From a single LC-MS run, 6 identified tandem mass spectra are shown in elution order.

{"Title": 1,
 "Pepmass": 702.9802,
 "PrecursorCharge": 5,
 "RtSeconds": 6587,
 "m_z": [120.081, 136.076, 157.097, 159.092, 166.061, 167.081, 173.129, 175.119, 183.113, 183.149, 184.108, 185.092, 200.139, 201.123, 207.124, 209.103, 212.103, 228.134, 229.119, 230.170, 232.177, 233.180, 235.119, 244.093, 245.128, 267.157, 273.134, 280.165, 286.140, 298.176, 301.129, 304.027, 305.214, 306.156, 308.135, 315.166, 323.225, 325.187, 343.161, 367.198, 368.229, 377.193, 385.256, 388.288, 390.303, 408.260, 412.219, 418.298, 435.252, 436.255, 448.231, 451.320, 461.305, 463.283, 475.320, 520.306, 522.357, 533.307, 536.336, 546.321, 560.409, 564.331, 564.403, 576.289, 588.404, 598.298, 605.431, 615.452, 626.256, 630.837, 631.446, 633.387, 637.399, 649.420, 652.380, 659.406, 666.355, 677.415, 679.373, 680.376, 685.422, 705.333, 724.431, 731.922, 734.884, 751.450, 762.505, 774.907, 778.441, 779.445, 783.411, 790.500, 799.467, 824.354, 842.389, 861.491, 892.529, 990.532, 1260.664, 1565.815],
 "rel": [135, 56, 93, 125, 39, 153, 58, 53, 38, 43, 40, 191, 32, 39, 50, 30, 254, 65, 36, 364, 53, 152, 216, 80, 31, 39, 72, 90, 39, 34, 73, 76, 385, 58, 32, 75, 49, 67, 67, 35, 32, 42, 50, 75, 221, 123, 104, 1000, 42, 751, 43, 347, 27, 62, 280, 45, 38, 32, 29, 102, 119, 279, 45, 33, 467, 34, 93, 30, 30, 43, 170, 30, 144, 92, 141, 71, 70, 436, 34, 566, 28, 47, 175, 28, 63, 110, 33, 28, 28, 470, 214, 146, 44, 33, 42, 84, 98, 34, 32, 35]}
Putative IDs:
1. [TMTpro]-MPFVIPSINWGGEVIPHAAAQEHSWK[TMTpro] isolated at M+1 [0.99]
Monoisotopic mass: 3508.8575 Da | Share of listed intensity explained: 42%
Assignments: 120.081 immonium F, 159.092 immonium W, 244.093 internal GGE, 280.165 internal IPS-H2O, 286.140 internal GEV, 298.176 internal IPS, 301.129 internal WGG, 305.214 intact tag, 306.156 internal PHA, 315.166 internal SIN, 343.161 internal GGEV, 377.193 internal PHAA, 408.260 a1, 412.219 internal PSIN, 436.255 b1, 448.231 internal PHAAA, 451.320 y1, 533.307 b2, 576.289 internal PHAAAQ, 598.298 internal PSINW, 630.837 y8(2+), 637.399 y2, 652.380 a3, 666.355 y9(2+), 680.376 b3, 724.431 y3, 734.884 y10(2+), 751.450 a4, 779.445 b4, 783.411 y11(2+), 861.491 y4, 892.529 b5, 990.532 y5, 1260.664 y8, 1565.815 y11

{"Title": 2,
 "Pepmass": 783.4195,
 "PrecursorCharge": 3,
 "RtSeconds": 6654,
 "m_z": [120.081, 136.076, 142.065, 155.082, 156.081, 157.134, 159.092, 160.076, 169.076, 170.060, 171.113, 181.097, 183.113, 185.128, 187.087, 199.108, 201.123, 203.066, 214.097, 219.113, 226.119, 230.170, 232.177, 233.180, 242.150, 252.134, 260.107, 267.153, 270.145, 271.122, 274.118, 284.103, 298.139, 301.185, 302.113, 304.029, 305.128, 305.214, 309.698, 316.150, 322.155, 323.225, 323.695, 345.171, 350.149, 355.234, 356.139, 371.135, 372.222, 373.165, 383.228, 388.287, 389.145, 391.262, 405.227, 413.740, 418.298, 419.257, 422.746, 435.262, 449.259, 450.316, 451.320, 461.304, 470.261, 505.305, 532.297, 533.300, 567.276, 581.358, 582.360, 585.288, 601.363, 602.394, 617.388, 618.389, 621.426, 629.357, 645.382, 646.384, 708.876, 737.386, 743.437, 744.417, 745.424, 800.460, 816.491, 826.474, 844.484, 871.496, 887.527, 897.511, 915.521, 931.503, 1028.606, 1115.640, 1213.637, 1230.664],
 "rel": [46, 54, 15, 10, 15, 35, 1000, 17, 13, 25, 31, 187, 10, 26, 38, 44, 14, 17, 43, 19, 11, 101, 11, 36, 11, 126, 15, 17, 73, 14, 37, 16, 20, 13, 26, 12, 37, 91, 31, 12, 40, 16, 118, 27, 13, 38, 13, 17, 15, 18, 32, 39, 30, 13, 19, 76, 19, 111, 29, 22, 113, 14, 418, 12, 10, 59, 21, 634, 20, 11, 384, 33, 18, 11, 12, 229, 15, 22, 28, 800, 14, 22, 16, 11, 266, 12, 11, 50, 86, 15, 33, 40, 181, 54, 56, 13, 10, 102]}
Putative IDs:
1. [TMTpro]-NNLPTAISDWWYMK[TMTpro] isolated at M+1 [0.99]
Monoisotopic mass: 2346.2328 Da | Share of listed intensity explained: 81%
Assignments: 136.076 immonium Y, 157.134 internal AI-CO, 159.092 immonium W, 171.113 internal PT-CO, 181.097 internal PT-H2O, 183.113 internal IS-H2O, 185.128 internal AI, 199.108 internal PT, 201.123 internal IS, 203.066 internal SD, 252.134 internal PTA-H2O, 270.145 internal PTA, 274.118 internal DW-CO, 298.139 internal ISD-H2O, 302.113 internal DW, 305.214 intact tag, 316.150 internal ISD, 322.155 internal WY-CO, 345.171 internal WW-CO, 350.149 internal WY, 371.135 internal SDW-H2O, 373.165 internal WW, 383.228 internal LPTA, 389.145 internal SDW, 391.262 a1, 419.257 b1, 451.320 y1, 470.261 internal PTAIS, 505.305 a2, 533.300 b2, 582.360 y2, 585.288 internal PTAISD, 618.389 a3, 629.357 b3-NH3, 646.384 b3, 743.437 b4, 745.424 y3, 816.491 a5, 826.474 b5-H2O, 844.484 b5, 887.527 a6, 897.511 b6-H2O, 915.521 b6, 931.503 y4, 1028.606 b7, 1115.640 b8, 1213.637 b9-NH3, 1230.664 b9

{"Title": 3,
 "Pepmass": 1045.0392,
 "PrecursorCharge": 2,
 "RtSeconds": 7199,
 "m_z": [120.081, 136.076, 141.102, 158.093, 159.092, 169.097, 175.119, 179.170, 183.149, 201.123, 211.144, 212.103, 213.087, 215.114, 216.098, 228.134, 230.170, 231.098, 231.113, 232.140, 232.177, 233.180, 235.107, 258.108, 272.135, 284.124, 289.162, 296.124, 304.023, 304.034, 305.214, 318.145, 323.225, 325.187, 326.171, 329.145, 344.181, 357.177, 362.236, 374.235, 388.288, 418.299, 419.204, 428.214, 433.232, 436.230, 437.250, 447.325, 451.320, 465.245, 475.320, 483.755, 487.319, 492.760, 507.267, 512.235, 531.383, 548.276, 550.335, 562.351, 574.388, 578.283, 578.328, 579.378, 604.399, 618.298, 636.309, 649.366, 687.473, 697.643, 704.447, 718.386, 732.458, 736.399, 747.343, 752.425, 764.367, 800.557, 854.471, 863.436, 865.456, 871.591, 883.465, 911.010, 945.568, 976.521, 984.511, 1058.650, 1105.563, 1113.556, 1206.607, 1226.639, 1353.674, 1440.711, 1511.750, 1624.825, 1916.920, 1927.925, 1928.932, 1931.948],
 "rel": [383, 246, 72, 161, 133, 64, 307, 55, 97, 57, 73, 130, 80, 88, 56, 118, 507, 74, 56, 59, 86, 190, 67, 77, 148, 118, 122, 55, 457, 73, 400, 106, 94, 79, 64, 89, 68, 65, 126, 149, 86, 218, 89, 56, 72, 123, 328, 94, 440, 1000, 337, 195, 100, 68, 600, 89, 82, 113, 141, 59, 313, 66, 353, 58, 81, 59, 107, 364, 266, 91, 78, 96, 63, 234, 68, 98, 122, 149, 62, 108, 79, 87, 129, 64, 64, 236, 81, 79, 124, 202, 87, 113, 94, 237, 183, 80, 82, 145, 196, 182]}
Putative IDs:
1. [TMTpro]-C[Carbamidomethyl]LASFTELVQEAFGGR [0.99]
Monoisotopic mass: 2088.0635 Da | Share of listed intensity explained: 52%
Assignments: 120.081 immonium F, 158.093 y1-NH3, 175.119 y1, 213.087 internal TE-H2O, 215.114 y2-NH3, 228.134 internal VQ, 231.098 internal TE, 232.140 y2, 235.107 internal SF, 258.108 internal QE, 272.135 y3-NH3, 289.162 y3, 305.214 intact tag, 326.171 internal TEL-H2O, 329.145 internal QEA, 344.181 internal TEL, 357.177 internal VQE, 419.204 y4-NH3, 428.214 internal VQEA, 436.230 y4, 437.250 a1, 465.245 b1, 507.267 y5, 550.335 a2, 578.328 b2, 618.298 y6-H2O, 636.309 y6, 649.366 b3, 718.386 b4-H2O, 736.399 b4, 747.343 y7-NH3, 764.367 y7, 863.436 y8, 865.456 b5-H2O, 883.465 b5, 976.521 y9, 984.511 b6, 1105.563 y10, 1113.556 b7, 1206.607 y11, 1226.639 b8, 1353.674 y12, 1440.711 y13, 1511.750 y14, 1624.825 y15

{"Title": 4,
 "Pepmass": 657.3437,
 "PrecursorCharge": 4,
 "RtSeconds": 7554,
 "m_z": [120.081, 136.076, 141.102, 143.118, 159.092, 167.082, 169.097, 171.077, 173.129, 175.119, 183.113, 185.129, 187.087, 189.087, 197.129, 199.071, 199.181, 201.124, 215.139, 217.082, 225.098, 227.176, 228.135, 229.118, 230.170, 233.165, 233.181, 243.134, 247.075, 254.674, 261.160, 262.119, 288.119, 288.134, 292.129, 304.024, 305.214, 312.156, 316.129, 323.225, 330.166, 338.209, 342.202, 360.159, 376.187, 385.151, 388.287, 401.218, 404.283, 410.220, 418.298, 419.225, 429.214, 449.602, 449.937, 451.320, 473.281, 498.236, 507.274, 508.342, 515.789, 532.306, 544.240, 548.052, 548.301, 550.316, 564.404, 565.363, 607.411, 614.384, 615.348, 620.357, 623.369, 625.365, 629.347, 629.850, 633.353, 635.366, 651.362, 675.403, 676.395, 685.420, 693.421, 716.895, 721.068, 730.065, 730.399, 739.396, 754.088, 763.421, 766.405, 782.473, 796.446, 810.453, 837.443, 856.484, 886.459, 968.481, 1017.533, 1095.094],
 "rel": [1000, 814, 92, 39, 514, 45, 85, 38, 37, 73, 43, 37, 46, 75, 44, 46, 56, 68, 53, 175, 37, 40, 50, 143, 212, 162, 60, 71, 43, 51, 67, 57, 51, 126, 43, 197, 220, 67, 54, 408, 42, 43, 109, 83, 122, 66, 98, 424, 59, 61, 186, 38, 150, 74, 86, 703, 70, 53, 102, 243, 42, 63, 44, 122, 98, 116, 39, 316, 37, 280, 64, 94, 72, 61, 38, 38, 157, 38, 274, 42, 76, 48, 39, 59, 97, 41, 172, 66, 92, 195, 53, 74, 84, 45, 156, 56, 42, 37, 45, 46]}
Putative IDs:
1. [TMTpro]-SGTTWMSEILDMIYQGGK[TMTpro] isolated at M+1 [0.99]
Monoisotopic mass: 2624.3475 Da | Share of listed intensity explained: 35%
Assignments: 136.076 immonium Y, 159.092 immonium W, 254.674 y2(2+), 305.214 intact tag, 312.156 internal SEI-H2O, 330.166 internal SEI, 342.202 internal ILD, 360.159 internal LDM, 451.320 y1, 508.342 y2, 532.306 b3-H2O, 550.316 b3, 565.363 y3, 623.369 a4, 633.353 b4-H2O, 651.362 b4, 676.395 y4-NH3, 693.421 y4, 837.443 b5, 856.484 y5, 968.481 b6

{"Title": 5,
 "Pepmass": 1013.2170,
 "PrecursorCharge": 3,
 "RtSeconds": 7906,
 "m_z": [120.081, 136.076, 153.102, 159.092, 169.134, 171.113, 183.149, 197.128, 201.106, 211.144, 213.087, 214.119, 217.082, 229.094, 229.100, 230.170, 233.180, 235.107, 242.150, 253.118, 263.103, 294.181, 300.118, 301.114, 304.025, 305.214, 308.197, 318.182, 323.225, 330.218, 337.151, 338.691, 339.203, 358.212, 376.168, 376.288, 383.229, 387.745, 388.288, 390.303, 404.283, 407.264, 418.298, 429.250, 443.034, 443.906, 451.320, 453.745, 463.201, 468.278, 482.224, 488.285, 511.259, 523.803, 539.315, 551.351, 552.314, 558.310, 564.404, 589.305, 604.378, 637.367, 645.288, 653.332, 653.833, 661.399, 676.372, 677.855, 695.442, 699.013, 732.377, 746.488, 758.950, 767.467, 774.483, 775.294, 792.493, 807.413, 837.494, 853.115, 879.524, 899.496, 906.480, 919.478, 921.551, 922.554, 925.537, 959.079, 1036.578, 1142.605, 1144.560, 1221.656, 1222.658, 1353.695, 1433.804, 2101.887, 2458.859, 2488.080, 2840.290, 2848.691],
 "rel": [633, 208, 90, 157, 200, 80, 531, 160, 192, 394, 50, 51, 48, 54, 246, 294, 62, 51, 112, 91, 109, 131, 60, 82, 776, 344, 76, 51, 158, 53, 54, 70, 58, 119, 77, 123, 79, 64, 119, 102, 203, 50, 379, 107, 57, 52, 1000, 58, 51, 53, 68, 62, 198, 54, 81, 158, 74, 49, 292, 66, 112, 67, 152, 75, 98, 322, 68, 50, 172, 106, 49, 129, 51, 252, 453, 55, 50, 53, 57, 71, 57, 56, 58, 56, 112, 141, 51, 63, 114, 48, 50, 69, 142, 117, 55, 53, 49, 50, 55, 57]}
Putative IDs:
1. [TMTpro]-IWGLFDGQMPLFAITDTEMIK[TMTpro] isolated at M+3 [0.95]
Monoisotopic mass: 3033.6205 Da | Share of listed intensity explained: 38%
Assignments: 120.081 immonium F, 159.092 immonium W, 301.114 internal DGQ, 305.214 intact tag, 318.182 internal GLF, 358.212 internal PLF, 390.303 a1, 418.298 b1, 429.250 internal PLFA, 451.320 y1, 564.404 y2, 604.378 b2, 661.399 b3, 695.442 y3, 746.488 a4, 774.483 b4, 921.551 b5, 922.554 b5+i, 925.537 y5, 1036.578 b6, 1221.656 b8, 1222.658 b8+i

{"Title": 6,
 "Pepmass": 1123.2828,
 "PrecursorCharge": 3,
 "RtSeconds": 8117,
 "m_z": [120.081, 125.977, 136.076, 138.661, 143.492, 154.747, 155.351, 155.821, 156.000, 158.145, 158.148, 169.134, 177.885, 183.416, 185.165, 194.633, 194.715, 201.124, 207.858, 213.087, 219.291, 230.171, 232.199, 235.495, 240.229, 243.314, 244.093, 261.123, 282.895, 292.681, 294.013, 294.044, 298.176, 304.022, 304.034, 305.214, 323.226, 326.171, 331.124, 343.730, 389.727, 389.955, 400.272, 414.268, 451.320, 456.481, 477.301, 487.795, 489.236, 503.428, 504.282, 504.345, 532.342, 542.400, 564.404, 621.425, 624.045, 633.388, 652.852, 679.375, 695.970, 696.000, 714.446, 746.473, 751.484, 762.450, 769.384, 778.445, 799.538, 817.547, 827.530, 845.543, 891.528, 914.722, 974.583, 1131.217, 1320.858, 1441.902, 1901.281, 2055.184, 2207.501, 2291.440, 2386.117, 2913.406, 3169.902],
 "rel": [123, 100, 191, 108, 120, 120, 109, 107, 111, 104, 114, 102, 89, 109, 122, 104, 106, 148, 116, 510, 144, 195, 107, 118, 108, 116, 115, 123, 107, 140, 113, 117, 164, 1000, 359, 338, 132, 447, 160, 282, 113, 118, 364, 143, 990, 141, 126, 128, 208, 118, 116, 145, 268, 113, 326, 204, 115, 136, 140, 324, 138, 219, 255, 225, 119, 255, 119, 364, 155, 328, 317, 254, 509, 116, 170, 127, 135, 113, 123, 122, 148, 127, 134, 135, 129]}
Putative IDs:
1. [TMTpro]-NIM[Oxidation]VIPDLYLNAGGVTVSYFEWLK[TMTpro] isolated at M+1 [0.85]
2. something else [0.15]
Monoisotopic mass: 3365.8231 Da | Share of listed intensity explained: 26%
Assignments: 120.081 immonium F, 136.076 immonium Y, 305.214 intact tag, 451.320 y1, 504.345 a2, 532.342 b2, 564.404 y2, 679.375 b3, 714.446 b4-CH4SO, 778.445 b4, 827.530 b5-CH4SO, 891.528 b5

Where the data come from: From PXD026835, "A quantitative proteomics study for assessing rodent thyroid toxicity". The sample under study is from Rattus norvegicus. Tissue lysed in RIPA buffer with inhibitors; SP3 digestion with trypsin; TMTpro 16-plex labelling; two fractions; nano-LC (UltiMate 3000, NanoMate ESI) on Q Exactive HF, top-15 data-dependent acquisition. Digestion protease: trypsin. Acquired on Q Exactive HF with HCD.